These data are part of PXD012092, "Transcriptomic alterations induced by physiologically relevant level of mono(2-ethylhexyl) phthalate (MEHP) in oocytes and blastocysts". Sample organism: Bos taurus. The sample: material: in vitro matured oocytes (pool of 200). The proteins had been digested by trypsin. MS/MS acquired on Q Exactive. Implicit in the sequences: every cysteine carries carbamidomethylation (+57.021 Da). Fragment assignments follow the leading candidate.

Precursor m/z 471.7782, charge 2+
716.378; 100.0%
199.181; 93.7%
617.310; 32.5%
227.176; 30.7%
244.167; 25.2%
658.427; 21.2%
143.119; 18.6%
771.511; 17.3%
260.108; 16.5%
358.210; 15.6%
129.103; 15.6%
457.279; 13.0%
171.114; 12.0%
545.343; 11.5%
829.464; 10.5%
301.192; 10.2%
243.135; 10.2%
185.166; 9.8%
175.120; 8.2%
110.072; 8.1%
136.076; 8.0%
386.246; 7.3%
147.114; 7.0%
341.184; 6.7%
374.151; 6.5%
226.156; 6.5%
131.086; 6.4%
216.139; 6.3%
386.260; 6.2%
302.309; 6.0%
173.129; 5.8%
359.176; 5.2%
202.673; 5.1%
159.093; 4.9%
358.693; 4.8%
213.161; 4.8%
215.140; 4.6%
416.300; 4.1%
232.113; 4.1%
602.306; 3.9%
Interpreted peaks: 716.378 is y6, 199.181 is a2, 617.310 is y5, 227.176 is b2, 244.167 is y2, 260.108 is VC internal, 358.210 is y3, 129.103 is y1-H2O, 457.279 is y4, 829.464 is y7, 185.166 is IV-CO internal, 147.114 is y1, 341.184 is y3-NH3, 374.151 is CVN internal, 226.156 is y2-H2O, 359.176 is VCV internal, 358.693 is y6(2+), 213.161 is IV internal, 232.113 is VC-CO internal
Leading candidate: LIVCVNPK
Est. probability: 0.99
Explained intensity: 69%; Backbone bonds with an ion: 7 of 7; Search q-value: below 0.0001; Species: Bos taurus